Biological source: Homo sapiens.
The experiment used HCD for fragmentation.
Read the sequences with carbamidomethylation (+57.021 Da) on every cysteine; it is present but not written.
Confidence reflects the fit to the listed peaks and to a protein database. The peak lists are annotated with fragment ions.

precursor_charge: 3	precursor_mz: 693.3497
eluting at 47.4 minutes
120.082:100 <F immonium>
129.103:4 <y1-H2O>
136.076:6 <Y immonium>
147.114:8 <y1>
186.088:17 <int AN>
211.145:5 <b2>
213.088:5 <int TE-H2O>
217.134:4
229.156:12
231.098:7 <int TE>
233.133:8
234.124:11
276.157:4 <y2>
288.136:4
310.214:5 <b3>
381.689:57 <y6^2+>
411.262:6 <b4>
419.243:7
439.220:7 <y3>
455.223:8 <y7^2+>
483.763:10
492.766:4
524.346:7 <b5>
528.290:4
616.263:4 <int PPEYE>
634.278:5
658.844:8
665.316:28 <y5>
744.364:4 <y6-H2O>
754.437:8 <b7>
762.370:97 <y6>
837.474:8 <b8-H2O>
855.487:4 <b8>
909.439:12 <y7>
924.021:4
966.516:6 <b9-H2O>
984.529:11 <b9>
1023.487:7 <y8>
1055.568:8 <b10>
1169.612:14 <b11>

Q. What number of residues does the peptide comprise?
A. 18 amino acid residues.

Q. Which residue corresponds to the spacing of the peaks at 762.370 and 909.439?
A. The gap equals 147.069 and corresponds to phenylalanine (F), which has a residue mass of 147.068.

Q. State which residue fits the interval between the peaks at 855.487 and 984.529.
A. Gap 129.042: glutamate (E), residue mass 129.043.

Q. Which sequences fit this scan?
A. LPVTLTETEANFPPEYEK - 98%

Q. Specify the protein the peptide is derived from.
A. Pre-mRNA-processing factor 39 (PRPF39, Q86UA1), residues 66 to 83.

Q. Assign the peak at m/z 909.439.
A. At m/z 909.439 the ion is y7, which denotes the last 7 residues (FPPEYEK), charge 1+.